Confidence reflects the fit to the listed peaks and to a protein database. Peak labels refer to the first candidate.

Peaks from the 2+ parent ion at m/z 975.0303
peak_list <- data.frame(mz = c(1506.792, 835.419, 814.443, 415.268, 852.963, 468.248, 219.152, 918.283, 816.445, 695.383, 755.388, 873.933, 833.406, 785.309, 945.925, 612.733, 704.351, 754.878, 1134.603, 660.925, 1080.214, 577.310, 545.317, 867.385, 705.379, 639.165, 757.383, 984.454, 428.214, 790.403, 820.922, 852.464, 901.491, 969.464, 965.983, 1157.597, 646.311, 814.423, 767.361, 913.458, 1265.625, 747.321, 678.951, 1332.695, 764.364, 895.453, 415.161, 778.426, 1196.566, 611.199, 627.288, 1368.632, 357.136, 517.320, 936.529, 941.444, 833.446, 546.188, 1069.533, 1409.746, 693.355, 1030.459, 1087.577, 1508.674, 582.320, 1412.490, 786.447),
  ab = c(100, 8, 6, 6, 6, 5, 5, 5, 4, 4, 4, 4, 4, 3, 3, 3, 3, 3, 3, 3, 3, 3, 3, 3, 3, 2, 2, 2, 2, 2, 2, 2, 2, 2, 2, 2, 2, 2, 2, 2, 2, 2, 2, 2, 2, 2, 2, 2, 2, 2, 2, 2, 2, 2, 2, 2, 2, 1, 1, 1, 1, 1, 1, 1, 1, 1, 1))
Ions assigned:
814.443: y7+
1409.746: y12+
705.379: y12++
1506.792: y13+
901.491: y16++
219.152: a2+
468.248: PEQL internal
693.355: PPEQLQ internal
Candidates:
  FVPVPPEQLQPTNVLDR [fair]
Precursor neutral mass: 1948.046 Da

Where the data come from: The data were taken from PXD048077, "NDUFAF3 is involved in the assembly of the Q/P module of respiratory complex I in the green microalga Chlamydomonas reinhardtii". The sample was taken from Chlamydomonas reinhardtii. Sample conditions: material: purified mitochondria; extract: immunoprecipitation eluate. Peptides were produced with trypsin as the protease. Instrument used: Q Exactive.